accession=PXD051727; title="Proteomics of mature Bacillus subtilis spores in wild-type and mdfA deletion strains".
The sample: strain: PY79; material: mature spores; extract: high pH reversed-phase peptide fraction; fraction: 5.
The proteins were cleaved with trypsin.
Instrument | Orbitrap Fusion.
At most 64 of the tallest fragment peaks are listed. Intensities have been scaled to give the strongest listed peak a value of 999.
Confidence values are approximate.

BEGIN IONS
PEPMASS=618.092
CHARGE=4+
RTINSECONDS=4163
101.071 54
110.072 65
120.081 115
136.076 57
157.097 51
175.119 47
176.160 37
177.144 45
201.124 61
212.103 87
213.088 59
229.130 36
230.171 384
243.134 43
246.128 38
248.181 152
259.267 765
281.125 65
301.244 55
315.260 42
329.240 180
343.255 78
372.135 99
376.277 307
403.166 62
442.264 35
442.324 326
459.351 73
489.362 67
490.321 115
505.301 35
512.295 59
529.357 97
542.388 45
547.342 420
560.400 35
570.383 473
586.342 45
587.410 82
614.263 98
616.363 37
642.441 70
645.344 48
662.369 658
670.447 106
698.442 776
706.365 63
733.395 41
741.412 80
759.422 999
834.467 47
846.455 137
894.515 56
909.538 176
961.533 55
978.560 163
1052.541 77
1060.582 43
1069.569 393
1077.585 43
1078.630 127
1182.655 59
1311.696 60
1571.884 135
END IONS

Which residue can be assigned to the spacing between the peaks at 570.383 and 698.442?
The match is glutamine (Q): gap 128.059, residue mass 128.059.

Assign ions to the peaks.
m/z 376.277: y1
m/z 490.321: y2
m/z 547.342: y3
m/z 329.240: b1
m/z 442.324: b2
m/z 570.383: b3
m/z 698.442: b4
m/z 909.538: b6
m/z 1069.569: b7
m/z 1182.655: b8
m/z 1311.696: b9
m/z 741.412: y5-NH3
m/z 1052.541: b7-NH3
m/z 301.244: a1
m/z 542.388: a3
m/z 670.447: a4
m/z 372.135: PNC(cam) internal
m/z 403.166: C(cam)LE internal
m/z 614.263: PNC(cam)LE internal
m/z 101.071: Q immonium
m/z 230.171: intact tag

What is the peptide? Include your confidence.
1. (tmt)-VLQQPNC(cam)LEVTISPNGNK(tmt): 99%

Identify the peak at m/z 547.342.
Ion: y3. m/z: 547.342. Corresponds to the last 3 residues (GNK), charge 1+.

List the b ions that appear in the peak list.
b1, b2, b3, b4, b6, b7, b8 and b9.